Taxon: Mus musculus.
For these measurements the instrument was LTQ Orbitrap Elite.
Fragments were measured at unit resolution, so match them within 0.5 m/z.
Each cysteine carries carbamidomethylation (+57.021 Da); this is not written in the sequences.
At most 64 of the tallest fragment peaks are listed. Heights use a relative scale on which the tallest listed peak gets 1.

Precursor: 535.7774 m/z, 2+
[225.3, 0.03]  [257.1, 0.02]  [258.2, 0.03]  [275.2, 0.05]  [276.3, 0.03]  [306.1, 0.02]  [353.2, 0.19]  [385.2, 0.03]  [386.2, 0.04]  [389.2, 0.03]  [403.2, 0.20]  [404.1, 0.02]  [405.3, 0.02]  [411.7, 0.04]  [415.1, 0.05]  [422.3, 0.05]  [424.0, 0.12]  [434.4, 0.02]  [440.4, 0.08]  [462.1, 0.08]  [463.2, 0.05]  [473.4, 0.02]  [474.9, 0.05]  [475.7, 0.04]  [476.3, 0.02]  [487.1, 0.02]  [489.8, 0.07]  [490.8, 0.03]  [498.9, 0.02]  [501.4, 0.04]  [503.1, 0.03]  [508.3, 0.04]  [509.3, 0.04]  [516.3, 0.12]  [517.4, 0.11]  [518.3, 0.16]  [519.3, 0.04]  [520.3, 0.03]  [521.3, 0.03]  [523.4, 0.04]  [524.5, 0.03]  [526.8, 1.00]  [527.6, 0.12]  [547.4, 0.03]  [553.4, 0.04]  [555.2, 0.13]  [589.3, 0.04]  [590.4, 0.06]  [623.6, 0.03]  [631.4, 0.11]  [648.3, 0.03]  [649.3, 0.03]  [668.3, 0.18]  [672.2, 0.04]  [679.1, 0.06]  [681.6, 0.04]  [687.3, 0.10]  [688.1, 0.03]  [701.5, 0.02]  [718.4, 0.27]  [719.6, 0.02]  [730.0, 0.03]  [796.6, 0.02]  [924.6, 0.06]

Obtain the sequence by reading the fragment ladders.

The precursor at m/z 535.7774, charge 2+, has a neutral mass of 1069.540 Da.

We read the y series from the C-terminus, starting from water plus a proton (19.018):
y2 275.2: +256.2 = possibly K/Q + K/Q
y3 403.2: +128.0 = K/Q
y4 516.3: +113.1 = L/I
y5 631.4: +115.1 = D
y6 718.4: +87.0 = S
Subtracting the last y ion from MH+: 352.1 = unidentified residues

b series, N-terminal end first, starting from the mass of a proton (1.007):
b? 353.2: +352.2 = unidentified residues
b? 555.2: +202.0 = a gap that could be A + M, or D + S, or T + T
b? 668.3: +113.1 = L/I
b? 924.6: +256.3 = possibly K/Q + K/Q
Mass difference, last b ion to MH+ minus H2O: 127.9 = K/Q

Across the two ladders, b 924.6 to the complement of y 275.2: 128.2 = K/Q

Reading, N- to C-terminus: [352.2]SDL(K/Q)(K/Q)(K/Q) (unresolved stretches are given as masses). L is written for L/I.

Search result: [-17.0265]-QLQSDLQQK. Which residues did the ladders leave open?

352.2 = [-17.0265]-QLQ (calculated 352.175)
Total: 1069.540 Da calculated, 1069.540 Da from the precursor.

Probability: 99%
Ion assignments:
m/z 275.2: y2
m/z 353.2: b3
m/z 385.2: y3-18
m/z 386.2: y3-17
m/z 403.2: y3
m/z 404.1: y3 iso1
m/z 422.3: b4-18
m/z 424.0: y7^2+
m/z 516.3: y4
m/z 526.8: precursor-18^2+
m/z 555.2: b5
m/z 631.4: y5
m/z 668.3: b6
m/z 718.4: y6
m/z 719.6: y6 iso1
m/z 924.6: b8